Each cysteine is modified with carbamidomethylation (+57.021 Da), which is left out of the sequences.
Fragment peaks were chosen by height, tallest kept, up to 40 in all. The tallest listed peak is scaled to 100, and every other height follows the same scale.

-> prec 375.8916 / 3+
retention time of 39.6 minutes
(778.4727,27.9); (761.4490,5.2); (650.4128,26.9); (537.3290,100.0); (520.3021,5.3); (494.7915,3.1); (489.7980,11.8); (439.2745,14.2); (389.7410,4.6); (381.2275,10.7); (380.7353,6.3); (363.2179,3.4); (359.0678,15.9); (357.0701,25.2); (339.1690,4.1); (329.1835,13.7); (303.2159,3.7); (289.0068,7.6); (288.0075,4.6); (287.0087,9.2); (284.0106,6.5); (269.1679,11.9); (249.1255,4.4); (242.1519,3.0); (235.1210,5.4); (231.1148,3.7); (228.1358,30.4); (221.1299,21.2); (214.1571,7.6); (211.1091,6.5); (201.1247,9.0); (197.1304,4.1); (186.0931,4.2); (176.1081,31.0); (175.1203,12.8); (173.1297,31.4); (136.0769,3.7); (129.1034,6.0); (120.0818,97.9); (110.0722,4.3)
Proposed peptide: FTVQIPHKR
ID confidence: confident
Elemental formula: C52H84N16O12; Error: +6.7 ppm; Intensity explained: 77%; Backbone bonds with an ion: 7 of 8; Protein match: Guanine nucleotide-exchange factor SEC12 (PREB, Q9HCU5); Residues: 265-273; Order taken from the database: P6-H7
Annotation:
Imm-H: 110.0722
Imm-F: 120.0818
internal TV-CO: 173.1297
y1+: 175.1203
internal TV: 201.1247
internal QI-CO: 214.1571
a2+: 221.1299
internal VQ: 228.1358
b2-H2O+: 231.1148
internal PH: 235.1210
internal QI: 242.1519
b2+: 249.1255
y4++: 269.1679
y2+: 303.2159
internal TVQ: 329.1835
internal PHK: 363.2179
y6-NH3++: 381.2275
y6++: 389.7410
y7++: 439.2745
y8++: 489.7980
y4-NH3+: 520.3021
y4+: 537.3290
y5+: 650.4128
y6-NH3+: 761.4490
y6+: 778.4727

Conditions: This sample is of Homo sapiens origin. Ions fragmented via HCD.